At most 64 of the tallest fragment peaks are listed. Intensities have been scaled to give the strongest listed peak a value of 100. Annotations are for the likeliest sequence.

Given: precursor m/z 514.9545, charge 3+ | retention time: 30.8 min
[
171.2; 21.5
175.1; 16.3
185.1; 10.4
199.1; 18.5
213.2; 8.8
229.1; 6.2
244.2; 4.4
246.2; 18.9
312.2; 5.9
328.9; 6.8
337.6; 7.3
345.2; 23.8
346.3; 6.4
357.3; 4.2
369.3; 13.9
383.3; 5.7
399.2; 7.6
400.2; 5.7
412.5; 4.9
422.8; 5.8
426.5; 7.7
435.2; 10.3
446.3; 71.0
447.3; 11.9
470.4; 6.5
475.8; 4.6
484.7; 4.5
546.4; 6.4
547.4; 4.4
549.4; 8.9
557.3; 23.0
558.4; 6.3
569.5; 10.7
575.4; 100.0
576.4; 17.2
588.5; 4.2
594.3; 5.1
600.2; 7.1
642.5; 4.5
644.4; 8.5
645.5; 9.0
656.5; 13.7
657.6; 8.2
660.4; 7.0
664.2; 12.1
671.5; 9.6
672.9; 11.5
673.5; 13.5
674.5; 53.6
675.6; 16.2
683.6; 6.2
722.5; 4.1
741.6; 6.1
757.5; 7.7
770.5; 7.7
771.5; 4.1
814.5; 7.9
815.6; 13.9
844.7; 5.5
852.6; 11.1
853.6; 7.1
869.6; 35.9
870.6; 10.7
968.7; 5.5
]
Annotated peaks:
175.1,y1 +R
246.2,y2 +A
345.2,y3 +V
446.3,y4 +T
575.4,y5 +E
674.5,y6 +V
672.9,y12(2+)
199.1,b2 +VV
569.5,b5 +KLE
683.6,b6 +N
869.6,b8 +GE
435.2,b8(2+)
484.7,b9(2+) +V
549.4,b10(2+) +E
557.3,y5-H2O
656.5,y6-H2O
171.2,a2
447.3,y4 isotope
558.4,y5-H2O isotope
576.4,y5 isotope
675.6,y6 isotope
870.6,b8 isotope
Likeliest peptide: VVKLENGEVETVAR
Confidence: firm
Other contenders: none in contention
Molecular formula: C66H115N19O23 | Calculated monoisotopic mass: 1541.8413 Da | Error: +0.2 ppm | Intensity explained: 63% | Bond coverage: 9 of 13 | Observed mass: 1541.842 Da | Residues whose order the peaks leave open: K3-E5, G7-E8

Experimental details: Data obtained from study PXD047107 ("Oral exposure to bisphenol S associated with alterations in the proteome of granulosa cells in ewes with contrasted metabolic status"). Taxonomy: Ovis aries. Recorded for this sample: strain: Ile-de-France; material: granulosa cells from preovulatory follicles; fraction: gel band 3. The digestion used trypsin. The mass spectrometer used for acquisition was LTQ Orbitrap Velos. Fragment masses are of low resolution, good to about 0.5 m/z.